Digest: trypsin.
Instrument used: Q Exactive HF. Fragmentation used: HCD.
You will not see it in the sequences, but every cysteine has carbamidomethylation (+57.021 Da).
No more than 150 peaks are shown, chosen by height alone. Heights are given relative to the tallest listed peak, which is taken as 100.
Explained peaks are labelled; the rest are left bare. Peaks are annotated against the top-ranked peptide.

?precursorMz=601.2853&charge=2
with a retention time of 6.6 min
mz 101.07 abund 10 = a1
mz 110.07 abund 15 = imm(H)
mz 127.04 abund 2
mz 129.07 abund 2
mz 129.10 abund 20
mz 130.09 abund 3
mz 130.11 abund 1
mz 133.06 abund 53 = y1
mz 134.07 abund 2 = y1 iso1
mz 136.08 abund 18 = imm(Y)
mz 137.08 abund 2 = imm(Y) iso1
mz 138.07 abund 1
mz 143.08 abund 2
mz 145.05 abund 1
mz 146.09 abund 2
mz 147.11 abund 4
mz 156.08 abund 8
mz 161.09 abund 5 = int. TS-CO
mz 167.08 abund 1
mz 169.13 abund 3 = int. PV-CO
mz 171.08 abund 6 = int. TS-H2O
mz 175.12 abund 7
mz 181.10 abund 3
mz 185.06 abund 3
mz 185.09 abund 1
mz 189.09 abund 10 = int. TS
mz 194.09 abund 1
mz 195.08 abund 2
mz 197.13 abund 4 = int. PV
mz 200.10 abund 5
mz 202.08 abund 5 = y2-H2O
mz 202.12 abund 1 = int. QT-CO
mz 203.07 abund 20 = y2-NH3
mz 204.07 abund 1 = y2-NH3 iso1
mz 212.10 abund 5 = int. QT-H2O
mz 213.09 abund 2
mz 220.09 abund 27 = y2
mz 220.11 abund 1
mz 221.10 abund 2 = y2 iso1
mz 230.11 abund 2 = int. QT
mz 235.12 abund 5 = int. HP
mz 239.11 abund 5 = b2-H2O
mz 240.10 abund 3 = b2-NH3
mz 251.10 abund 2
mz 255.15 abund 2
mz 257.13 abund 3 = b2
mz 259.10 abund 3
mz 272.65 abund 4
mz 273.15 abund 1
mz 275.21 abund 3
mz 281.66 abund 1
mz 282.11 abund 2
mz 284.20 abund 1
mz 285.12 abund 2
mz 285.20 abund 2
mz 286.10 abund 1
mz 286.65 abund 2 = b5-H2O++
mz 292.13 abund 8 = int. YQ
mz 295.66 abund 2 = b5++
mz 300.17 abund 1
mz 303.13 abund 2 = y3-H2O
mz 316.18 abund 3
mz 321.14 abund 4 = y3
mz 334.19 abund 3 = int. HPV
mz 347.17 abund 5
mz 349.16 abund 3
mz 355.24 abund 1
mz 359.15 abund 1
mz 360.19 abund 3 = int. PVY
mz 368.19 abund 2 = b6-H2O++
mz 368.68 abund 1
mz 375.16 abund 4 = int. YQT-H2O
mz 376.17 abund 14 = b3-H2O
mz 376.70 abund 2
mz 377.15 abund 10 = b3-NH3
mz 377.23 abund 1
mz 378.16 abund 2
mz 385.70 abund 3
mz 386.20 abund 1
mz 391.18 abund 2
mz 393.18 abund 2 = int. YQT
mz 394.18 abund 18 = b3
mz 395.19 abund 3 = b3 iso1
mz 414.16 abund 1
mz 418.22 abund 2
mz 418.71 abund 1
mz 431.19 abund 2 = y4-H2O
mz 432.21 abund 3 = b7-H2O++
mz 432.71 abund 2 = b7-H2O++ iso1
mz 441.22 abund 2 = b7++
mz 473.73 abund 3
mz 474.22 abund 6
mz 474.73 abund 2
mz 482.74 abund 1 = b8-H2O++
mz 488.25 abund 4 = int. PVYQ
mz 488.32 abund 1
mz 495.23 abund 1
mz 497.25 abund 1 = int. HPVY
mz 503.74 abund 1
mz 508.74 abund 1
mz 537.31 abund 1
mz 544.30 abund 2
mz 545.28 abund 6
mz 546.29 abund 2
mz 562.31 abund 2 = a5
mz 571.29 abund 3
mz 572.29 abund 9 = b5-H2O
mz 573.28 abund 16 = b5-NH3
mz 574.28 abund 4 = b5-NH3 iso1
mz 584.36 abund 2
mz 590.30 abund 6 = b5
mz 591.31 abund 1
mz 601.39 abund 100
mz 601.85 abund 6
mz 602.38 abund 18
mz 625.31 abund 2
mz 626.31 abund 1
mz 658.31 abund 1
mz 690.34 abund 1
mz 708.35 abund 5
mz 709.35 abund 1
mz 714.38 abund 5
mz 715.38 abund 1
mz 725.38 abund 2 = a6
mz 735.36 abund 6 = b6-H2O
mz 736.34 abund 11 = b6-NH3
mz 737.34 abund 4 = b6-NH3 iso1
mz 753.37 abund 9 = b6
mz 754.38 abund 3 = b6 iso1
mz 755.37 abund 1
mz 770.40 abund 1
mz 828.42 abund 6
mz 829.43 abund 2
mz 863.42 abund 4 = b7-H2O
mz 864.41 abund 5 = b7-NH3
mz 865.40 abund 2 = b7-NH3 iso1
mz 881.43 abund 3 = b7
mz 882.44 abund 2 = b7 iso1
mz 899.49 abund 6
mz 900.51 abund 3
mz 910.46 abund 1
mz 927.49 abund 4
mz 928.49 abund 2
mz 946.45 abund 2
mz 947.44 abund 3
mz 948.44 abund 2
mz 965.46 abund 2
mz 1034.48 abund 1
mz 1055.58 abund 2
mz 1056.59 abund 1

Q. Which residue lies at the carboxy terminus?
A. N, that is, asparagine.

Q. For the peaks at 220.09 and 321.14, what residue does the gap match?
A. It works out to 101.05, which fits threonine (T) (residue mass 101.05).

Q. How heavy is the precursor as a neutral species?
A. The neutral mass is 1200.556 Da, from (m/z − 1.00728) × 2.

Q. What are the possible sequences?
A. QQHPVYQTSN
Confidence: secure
Competing matches: none found

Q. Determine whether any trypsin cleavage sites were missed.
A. No, none.